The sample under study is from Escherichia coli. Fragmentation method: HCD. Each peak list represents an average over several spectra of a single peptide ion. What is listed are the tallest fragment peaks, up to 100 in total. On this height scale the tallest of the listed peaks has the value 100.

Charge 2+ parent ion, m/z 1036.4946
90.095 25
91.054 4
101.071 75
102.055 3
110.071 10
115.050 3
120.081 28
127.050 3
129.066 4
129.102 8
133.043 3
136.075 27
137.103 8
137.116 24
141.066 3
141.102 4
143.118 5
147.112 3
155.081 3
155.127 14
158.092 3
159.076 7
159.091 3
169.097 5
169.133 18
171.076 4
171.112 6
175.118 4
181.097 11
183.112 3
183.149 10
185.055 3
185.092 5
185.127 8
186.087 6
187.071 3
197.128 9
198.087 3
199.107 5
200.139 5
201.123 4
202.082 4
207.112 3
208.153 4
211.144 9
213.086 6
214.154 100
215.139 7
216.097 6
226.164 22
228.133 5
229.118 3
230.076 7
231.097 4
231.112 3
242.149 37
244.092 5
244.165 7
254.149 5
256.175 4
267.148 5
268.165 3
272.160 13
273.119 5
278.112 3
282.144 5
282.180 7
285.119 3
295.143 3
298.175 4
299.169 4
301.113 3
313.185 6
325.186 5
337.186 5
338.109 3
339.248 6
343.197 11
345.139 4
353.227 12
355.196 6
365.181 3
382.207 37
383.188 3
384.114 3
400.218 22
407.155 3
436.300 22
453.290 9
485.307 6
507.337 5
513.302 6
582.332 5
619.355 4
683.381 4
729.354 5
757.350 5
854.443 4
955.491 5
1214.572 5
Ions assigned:
ion	m/z
b4-H2O	383.188
a1	102.055
a2	215.139
imm(F)	120.081
Call: (cm)-AITGIFFGSDTGNTENIAK(cm)
Reliability: 0.60
Not ruled out: something unlisted (0.40)